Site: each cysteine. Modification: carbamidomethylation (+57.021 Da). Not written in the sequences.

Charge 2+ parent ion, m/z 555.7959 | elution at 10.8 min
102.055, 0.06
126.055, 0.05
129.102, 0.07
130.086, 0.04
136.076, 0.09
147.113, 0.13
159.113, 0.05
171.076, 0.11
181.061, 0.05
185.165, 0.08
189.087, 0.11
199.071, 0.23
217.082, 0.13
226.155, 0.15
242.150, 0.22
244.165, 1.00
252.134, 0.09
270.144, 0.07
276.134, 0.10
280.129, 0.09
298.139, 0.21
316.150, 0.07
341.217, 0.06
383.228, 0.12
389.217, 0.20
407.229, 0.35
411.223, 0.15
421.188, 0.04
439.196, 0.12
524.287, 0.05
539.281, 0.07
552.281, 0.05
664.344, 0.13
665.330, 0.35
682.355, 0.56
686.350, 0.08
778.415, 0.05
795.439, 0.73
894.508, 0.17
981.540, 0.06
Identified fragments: {"147.113": "y1 +K", "244.165": "y2 +P", "407.229": "y3 +Y", "682.355": "y5 +QF", "795.439": "y6 +L", "894.508": "y7 +V", "981.540": "y8 +S", "217.082": "b2 +ES", "316.150": "b3 +V", "129.102": "y1-H2O", "130.086": "y1-NH3", "226.155": "y2-H2O", "389.217": "y3-H2O", "665.330": "y5-NH3", "778.415": "y6-NH3", "199.071": "b2-H2O", "298.139": "b3-H2O", "411.223": "b4-H2O", "539.281": "b5-H2O", "686.350": "b6-H2O", "102.055": "a1", "189.087": "a2", "242.150": "internal LQ", "276.134": "internal QF", "341.217": "internal VLQ", "439.196": "internal QFY", "552.281": "internal LQFY", "136.076": "imm Y"}
Rank 1: ESVLQFYPK (confident)
Precursor error: +1.4 ppm
Intensity explained: 86%
Cleavages seen: 7 of 8
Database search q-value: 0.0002
Neutral mass: 1109.577 Da

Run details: The protease used was trypsin. Spectra from Orbitrap Fusion Lumos.